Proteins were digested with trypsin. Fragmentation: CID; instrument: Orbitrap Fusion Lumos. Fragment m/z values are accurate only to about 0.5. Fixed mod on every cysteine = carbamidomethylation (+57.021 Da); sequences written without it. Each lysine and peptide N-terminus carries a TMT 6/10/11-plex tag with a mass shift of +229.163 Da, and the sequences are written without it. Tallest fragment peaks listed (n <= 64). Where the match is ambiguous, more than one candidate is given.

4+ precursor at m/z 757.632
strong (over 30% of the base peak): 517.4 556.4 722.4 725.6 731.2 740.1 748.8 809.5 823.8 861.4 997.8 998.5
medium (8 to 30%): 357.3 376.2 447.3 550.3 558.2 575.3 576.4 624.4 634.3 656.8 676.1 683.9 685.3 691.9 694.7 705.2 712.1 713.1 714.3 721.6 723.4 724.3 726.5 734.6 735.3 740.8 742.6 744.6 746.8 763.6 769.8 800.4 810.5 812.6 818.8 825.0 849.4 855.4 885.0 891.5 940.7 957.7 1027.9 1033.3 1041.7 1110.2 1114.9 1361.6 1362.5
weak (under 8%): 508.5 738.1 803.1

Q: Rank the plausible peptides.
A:
1) QQNLSSSSNADQRPHDSHSFQAK (99%)

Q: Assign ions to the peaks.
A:
  376.2 y1 +K
  447.3 y2 +A
  575.3 y3 +Q
  722.4 y4 +F
  809.5 y5 +S
  517.4 y7²⁺ +SH
  691.9 y10²⁺ +PHD
  556.4 y12³⁺ +QR
  891.5 y13²⁺ +D
  1027.9 y16²⁺ +SNA
  800.4 b5
  1361.6 b11
  823.8 b13²⁺ +QR
  940.7 b15²⁺ +PH
  997.8 b16²⁺ +D
  1041.7 b17²⁺ +S
  1110.2 b18²⁺ +H
  861.4 b21³⁺ +SFQ
  825.0 y12-H2O²⁺
  685.3 y16³⁺ or a4
  769.8 y11²⁺ or b19³⁺
  576.4 y3 iso1
  723.4 y4 iso1
  810.5 y5 iso1
  1362.5 b11 iso1

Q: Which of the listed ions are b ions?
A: b5, b11, b13, b15, b16, b17, b18 and b21.

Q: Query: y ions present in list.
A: y1, y2, y3, y4, y5, y7, y10, y12, y13 and y16.

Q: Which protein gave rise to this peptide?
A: SWI/SNF-related matrix-associated actin-dependent regulator of chromatin subfamily A-like protein 1 (SMARCAL1, Q9NZC9), residues 73 to 95.

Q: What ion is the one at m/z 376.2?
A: The identity of the m/z 376.2 peak is y1: the last residue (K), charge 1+.